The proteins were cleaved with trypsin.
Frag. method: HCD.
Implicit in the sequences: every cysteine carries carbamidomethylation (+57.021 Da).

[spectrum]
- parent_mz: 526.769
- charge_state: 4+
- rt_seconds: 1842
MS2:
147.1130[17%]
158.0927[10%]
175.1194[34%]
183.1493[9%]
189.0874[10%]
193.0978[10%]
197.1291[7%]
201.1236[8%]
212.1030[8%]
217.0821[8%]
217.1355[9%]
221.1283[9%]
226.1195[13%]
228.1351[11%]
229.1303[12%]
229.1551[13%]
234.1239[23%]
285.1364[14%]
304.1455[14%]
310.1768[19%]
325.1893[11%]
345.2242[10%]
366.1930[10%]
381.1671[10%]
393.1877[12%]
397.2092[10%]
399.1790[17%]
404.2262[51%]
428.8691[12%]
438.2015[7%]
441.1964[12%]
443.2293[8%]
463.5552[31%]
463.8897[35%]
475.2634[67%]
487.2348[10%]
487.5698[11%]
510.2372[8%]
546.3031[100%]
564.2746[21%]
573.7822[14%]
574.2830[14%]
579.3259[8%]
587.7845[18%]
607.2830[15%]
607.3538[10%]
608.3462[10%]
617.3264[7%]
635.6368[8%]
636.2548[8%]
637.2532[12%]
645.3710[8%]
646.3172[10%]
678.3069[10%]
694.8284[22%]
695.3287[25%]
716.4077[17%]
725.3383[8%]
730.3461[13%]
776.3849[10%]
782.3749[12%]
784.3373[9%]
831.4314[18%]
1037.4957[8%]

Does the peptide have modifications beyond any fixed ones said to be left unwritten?
None.

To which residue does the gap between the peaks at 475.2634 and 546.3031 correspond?
The residue mass of alanine (A) is 71.0371, which matches the gap of 71.0397.

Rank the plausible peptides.
NFHFVHPSAHVDAVAAGTAR
Confidence in the match: very strong

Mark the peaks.
546.3031 [y6+], 475.2634 [y5+], 404.2262 [y4+], 463.8897 [b12+++ 13C], 175.1194 [y1+], 463.5552 [b12+++], 695.3287 [b12++ 13C], 234.1239 [a2+], 694.8284 [b12++], 831.4314 [y9+], 587.7845 [b10++], 399.1790 [b3+], 716.4077 [y8+], 607.2830 [internal PSAHVD], 285.1364 [internal FH], 730.3461 [b13++], 782.3749 [b6+], 393.1877 [internal HPSA], 229.1303 [y2-NH3+], 487.5698 [b13+++ 13C], 487.2348 [b13+++], 158.0927 [y1-NH3+], 381.1671 [b3-H2O+], 1037.4957 [b9+], 645.3710 [y7+]

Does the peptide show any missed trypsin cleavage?
Zero missed sites.